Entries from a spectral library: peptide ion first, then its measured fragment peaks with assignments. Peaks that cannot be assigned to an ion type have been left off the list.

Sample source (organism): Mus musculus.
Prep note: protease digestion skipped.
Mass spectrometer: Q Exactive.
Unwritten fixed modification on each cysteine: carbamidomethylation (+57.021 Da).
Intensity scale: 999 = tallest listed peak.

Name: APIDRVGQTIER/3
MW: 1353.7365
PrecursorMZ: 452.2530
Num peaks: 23
102.055 22 imm E
141.102 91 a2
169.097 54 b2
175.118 93 y1
183.149 95 internal PI-CO
211.144 21 internal PI
304.161 21 y2
385.218 12 internal IDR
417.245 26 y3
518.293 45 y4
528.282 19 y9-H2O 2+
584.826 29 y10-H2O 2+
585.320 54 y10-NH3 2+
638.360 15 internal PIDRVG
703.371 43 y6
802.441 35 y7
941.517 26 y8-NH3
958.542 196 y8
1056.544 72 y9-NH3
1073.569 532 y9
1186.656 999 y10
1266.685 47 y11-NH3
1283.704 817 y11
ID confidence: 99%

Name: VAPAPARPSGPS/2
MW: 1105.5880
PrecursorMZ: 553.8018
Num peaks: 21
112.087 14 imm R-NH3
141.102 188 internal AP-CO
143.118 48 a2
155.082 26 internal GP
169.098 206 internal AP
171.114 38 b2
185.092 13 y2-H2O
203.103 28 y2
240.136 19 internal APA
260.124 12 y3
268.167 20 b3
325.199 17 internal PAR
375.700 11 y8-H2O 2+
420.220 16 y9 2+
444.210 20 y5
566.304 30 internal PARPSG
600.303 13 y6
671.342 46 y7
768.400 999 y8
839.435 69 y9
936.494 260 y10
ID confidence: 99%

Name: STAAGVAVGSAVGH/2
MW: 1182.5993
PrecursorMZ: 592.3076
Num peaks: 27
110.072 160 imm H
131.081 122 internal SA-CO
143.081 158 internal AA
156.076 466 y1
159.076 112 internal SA
161.092 123 a2
171.076 467 b2-H2O
189.087 171 b2
213.099 619 y2
228.134 136 internal AGV
242.113 715 b3-H2O
260.124 333 b3
299.171 224 internal AAGV
312.166 246 y3
315.166 118 internal AVGS
331.162 98 b4
370.171 221 b5-H2O
383.204 135 y4
388.181 123 b5
487.249 150 b6
527.256 713 y6
626.324 441 y7
697.362 999 y8
796.430 204 y9
853.452 505 y10
924.490 257 y11
995.526 157 y12
ID confidence: 99%

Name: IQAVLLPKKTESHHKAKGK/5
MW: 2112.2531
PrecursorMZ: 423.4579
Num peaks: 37
102.055 26 imm E
110.072 91 imm H
129.102 415 y1-H2O
130.087 24 y1-NH3
143.118 149 internal AV-CO
147.113 38 y1
171.113 57 internal AV
185.165 41 internal VL-CO
199.181 79 internal LL-CO
200.139 35 internal KA
204.134 40 y2
213.160 37 internal VL
225.123 26 b2-NH3
226.155 68 internal PK
227.176 25 internal LL
242.150 45 b2
284.197 25 internal AVL
313.187 32 b3
394.245 27 b4-H2O
395.230 35 b4-NH3
403.269 40 y4
412.257 36 b4
531.370 31 y5
668.421 106 y6
892.503 47 y8
1122.609 126 y10
1232.686 77 y11-H2O
1250.688 187 y11
1360.776 74 y12-H2O
1378.791 126 y12
1457.838 330 y13-H2O
1475.842 999 y13
1570.914 75 y14-H2O
1588.931 233 y14
1702.010 274 y15
1801.087 94 y16
1982.159 360 y18-H2O
ID confidence: 99%

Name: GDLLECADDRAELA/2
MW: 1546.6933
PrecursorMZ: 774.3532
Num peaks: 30
102.055 138 imm E
199.180 106 internal LL-CO
201.123 374 internal DL-CO
203.138 281 y2
215.138 318 internal LE-CO
227.175 101 internal LL
229.117 259 internal DL
243.133 275 internal LE
258.144 175 a3
286.139 999 b3
314.170 97 y3-H2O
342.202 87 internal DLL
371.229 132 a4
399.223 168 b4
471.244 231 internal DLLE
500.273 112 a5
510.252 90 b5-H2O
528.263 227 b5
559.321 185 y5
674.345 423 y6
771.357 90 y7-H2O
789.371 252 y7
860.407 397 y8
1020.437 994 y9
1131.468 250 y10-H2O
1145.485 162 b10
1149.477 949 y10
1216.528 143 b11
1262.566 189 y11
1345.565 493 b12
ID confidence: 99%